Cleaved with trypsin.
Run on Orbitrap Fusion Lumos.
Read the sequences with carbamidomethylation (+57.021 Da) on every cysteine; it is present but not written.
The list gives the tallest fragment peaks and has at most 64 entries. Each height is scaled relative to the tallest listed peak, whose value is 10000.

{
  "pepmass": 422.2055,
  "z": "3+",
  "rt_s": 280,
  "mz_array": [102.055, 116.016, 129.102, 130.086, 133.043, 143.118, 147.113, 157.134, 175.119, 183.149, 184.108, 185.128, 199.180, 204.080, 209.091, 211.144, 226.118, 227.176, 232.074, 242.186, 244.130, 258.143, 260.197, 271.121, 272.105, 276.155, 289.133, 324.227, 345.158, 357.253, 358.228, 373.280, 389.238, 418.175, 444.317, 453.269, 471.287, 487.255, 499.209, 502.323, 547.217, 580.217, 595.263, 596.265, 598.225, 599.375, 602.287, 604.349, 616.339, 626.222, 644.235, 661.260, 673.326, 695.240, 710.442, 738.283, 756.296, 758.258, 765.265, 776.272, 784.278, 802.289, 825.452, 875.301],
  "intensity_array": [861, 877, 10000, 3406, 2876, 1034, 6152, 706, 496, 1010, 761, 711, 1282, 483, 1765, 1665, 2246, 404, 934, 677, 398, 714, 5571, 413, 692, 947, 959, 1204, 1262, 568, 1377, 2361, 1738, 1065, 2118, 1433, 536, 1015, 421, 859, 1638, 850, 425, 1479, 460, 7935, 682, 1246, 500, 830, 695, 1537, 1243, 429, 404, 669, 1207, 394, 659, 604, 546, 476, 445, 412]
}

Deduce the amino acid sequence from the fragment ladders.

Precursor at m/z 422.2055 and 3+, hence neutral mass 1263.595 Da.

From the C-terminus, the y series, with water plus one proton (19.018) as its origin:
y1 147.113: +128.095 = K
y2 260.197: +113.084 = L/I
y3 373.280: +113.083 = L/I
y4 444.317: +71.037 = A
y5 604.349: +160.032 = C(+57.02)
Remainder from the last y ion to MH+: 660.25 = an unresolved gap

The b ions, taken from the N-terminus, build up from a proton (1.007):
b2 289.133: +288.126 = perhaps C(+57.02) + K (order unknown)
b3 418.175: +129.042 = E
b4 547.217: +129.042 = E
b5 661.260: +114.043 = N

The steps fix <288.126>EENCALLK, where a mass stands for residues that they leave open. Read L as L or I.

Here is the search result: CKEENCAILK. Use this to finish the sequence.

288.126 = C(+57.02)K (calculated 288.126)
Calculated mass 1263.595 Da; observed 1263.595 Da.

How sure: very high
Fragment assignments: 129.102 y1-H2O; 147.113 y1; 260.197 y2; 130.086 y1-NH3; 133.043 a1; 373.280 y3; 444.317 y4; 547.217 b4; 661.260 b5; 345.158 int(CAI); 604.349 y5; 418.175 b3; 289.133 b2; 102.055 immonium E; 644.235 b5-NH3; 272.105 b2-NH3; 242.186 y2-H2O; 271.121 b2-H2O; 875.301 b7-NH3